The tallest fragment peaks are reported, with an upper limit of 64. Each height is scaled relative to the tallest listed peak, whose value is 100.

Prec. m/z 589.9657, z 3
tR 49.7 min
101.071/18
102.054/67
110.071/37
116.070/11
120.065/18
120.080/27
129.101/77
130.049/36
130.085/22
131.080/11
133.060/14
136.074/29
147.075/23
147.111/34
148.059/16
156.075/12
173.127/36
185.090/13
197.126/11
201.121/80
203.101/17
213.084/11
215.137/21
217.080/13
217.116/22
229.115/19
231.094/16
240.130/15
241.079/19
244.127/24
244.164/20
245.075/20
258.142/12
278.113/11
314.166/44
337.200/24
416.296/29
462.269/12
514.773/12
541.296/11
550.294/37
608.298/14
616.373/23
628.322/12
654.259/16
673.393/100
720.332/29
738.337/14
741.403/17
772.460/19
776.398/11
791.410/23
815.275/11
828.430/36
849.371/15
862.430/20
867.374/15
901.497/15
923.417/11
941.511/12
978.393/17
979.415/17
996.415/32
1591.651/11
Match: ETEHQLEEVGAELRK
Reliability: almost certain
Mods: none
Monoisotopic mass: 1766.8799 Da
Precursor error: -2.6 ppm
Backbone bonds with an ion: 8 of 14
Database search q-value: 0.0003
Protein's organism: Blautia producta
Order taken from the database: E1-T2, E3-L6, A11-E12, L13-R14
Marked peaks: y6 673.393, y1-H2O 129.101, a1 102.054, int. AEL 314.166, H immonium 110.071, y1 147.111, b8 996.415, y3 416.296, b6-H2O 720.332, y6^2 337.200, y5 616.373, y1-NH3 130.085, y7 772.460, Q immonium 101.071, a2 203.101, b2 231.094, b7-H2O 849.371, y8 901.497, b7 867.374, b6 738.337, b2-H2O 213.084

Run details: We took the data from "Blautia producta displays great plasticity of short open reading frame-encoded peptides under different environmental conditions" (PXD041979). The sample comes from Blautia producta ATCC 27340 = DSM 2950. The sample: strain: DSM 2950; genome: CP039126; material: cells; time: exponential phase; medium: YCFA; extract: low-molecular-weight fraction, basic depletion (ACN/TEAB). Proteolysis was carried out with trypsin. Dissociation method: HCD.